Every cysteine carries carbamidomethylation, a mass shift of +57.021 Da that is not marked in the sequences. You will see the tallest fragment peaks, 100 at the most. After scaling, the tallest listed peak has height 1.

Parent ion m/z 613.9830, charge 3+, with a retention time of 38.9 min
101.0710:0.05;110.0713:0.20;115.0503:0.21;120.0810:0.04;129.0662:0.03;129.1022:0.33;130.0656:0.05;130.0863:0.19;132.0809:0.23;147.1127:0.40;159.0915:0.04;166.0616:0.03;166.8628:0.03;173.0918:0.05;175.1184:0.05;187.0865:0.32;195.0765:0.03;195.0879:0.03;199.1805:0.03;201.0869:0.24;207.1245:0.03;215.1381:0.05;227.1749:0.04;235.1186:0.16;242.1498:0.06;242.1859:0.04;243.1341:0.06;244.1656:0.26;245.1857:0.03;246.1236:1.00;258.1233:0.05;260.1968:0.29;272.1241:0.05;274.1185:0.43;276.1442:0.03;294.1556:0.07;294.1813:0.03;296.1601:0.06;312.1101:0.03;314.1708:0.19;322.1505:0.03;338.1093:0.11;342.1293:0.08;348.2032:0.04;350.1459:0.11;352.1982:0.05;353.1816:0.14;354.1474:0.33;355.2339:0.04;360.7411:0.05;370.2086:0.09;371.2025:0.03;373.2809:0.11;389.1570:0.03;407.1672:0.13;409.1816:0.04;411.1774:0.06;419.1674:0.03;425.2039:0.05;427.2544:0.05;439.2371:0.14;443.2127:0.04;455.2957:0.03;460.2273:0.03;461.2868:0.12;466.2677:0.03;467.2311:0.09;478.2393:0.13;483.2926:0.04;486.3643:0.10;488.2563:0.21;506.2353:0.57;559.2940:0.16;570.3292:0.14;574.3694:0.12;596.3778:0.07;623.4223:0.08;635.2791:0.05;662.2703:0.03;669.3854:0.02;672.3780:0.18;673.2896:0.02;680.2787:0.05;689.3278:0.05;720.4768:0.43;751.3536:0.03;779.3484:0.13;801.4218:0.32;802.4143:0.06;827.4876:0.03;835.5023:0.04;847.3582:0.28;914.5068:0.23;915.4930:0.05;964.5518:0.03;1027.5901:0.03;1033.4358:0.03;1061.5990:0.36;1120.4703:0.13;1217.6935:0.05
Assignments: {"147.11": "y1", "260.20": "y2", "373.28": "y3", "486.36": "y4", "623.42": "y5", "720.48": "y6", "360.74": "y6++", "835.50": "y7", "964.55": "y8", "1061.60": "y9", "1217.69": "y11", "274.12": "b2", "680.28": "b6", "779.35": "b7", "1120.47": "b10", "129.10": "y1-H2O", "130.09": "y1-NH3", "242.19": "y2-H2O", "662.27": "b6-H2O", "246.12": "a2", "751.35": "a7", "294.16": "int HGV", "342.13": "int PED", "348.20": "int PHL", "350.15": "int PDH", "407.17": "int PDHG", "409.18": "int DHGV", "461.29": "int PHLL", "506.24": "int PDHGV", "574.37": "int PHLLL", "689.33": "int PEDPHL", "110.07": "Imm-H", "159.09": "Imm-W"}
Assignment: SWPDHGVPEDPHLLLK
Confidence: 99%
PTMs: none
Formula: C85H126N22O24
Error: -2.4 ppm
Explained intensity: 50%
Cleavages seen: 12 of 15
Species: Homo sapiens

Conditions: Sample species: Homo sapiens. Recorded for this sample: clinical group: histologically normal; time: adult; material: monocytes; extract: basic reversed-phase peptide fractionation; method: basic reversed-phase fractionation, LTQ Orbitrap Velos; fraction: 09. Note that fragmentation was by HCD.